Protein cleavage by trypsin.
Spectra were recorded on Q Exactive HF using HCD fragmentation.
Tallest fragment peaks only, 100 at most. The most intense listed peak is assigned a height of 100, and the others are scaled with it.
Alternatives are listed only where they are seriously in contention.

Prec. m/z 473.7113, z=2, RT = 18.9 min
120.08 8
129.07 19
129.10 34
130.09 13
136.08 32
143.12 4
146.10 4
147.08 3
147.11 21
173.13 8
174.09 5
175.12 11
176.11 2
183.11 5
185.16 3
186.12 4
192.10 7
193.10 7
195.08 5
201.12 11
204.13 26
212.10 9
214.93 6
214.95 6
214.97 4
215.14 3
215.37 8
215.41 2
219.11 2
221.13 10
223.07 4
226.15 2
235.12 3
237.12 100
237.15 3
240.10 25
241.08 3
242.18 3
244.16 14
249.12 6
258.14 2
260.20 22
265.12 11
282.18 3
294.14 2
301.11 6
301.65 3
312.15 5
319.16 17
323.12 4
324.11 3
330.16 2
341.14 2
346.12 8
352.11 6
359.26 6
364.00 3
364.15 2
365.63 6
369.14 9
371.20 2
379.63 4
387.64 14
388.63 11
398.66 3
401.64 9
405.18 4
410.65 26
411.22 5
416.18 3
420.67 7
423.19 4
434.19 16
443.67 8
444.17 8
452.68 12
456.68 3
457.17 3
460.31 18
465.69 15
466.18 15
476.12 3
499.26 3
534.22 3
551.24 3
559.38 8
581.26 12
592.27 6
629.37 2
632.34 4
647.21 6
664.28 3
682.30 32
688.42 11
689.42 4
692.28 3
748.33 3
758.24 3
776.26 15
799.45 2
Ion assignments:
147.11,y1
204.13,y2
319.16,y3
434.19,y4
581.26,y5
682.30,y6
423.19,y7++
265.12,b2
129.10,y1-H2O
130.09,y1-NH3
186.12,y2-H2O
416.18,y4-H2O
237.12,a2
364.15,int TFD
120.08,imm(F)
136.08,imm(Y)
Rank 1: TYTFDDGK
Match probability: 99%
Modifications: none
Error: +0.1 ppm
Share of listed intensity explained: 38%
Cleavages seen: 7 of 7
Observed mass: 945.408 Da